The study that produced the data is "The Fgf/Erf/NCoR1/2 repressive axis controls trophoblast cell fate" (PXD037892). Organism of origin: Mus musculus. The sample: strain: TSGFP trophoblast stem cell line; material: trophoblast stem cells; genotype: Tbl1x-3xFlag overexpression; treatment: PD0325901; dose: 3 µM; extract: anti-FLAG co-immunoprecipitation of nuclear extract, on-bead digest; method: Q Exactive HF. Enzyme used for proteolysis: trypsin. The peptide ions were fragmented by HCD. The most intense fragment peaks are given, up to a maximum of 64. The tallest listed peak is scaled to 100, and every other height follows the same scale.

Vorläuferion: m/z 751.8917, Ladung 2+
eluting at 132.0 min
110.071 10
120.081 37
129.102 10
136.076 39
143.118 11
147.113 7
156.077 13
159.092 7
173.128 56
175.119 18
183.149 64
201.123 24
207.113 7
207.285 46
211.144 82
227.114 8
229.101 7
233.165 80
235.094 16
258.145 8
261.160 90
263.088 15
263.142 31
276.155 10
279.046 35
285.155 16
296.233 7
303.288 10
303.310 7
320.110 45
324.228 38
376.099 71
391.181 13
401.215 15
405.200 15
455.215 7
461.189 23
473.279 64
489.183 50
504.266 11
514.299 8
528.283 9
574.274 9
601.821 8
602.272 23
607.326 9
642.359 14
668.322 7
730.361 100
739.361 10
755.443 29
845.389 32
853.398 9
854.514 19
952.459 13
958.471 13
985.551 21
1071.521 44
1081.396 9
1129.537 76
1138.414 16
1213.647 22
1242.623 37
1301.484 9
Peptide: IFIGNLDPEIDEK (0.99)
Modified residues: none
Formula: C68H107N15O23
Mass error: +1.6 ppm
Bonds covered: 9 of 12
Taxon: Mus musculus
Peptide ends: one end was not made by the enzyme
Stretches of unproven order: I1-F2, G4-N5, P8-E9
Assigned peaks: 120.081 is Imm-F, 129.102 is y(1)-H2O, 147.113 is y(1), 233.165 is a(2), 258.145 is y(2)-H2O, 261.160 is b(2), 276.155 is y(2), 285.155 is int IGN, 391.181 is y(3), 455.215 is int LDPE, 504.266 is y(4), 528.283 is b(5)-NH3, 730.361 is y(6), 845.389 is y(7), 958.471 is y(8), 1129.537 is y(10), 1242.623 is y(11)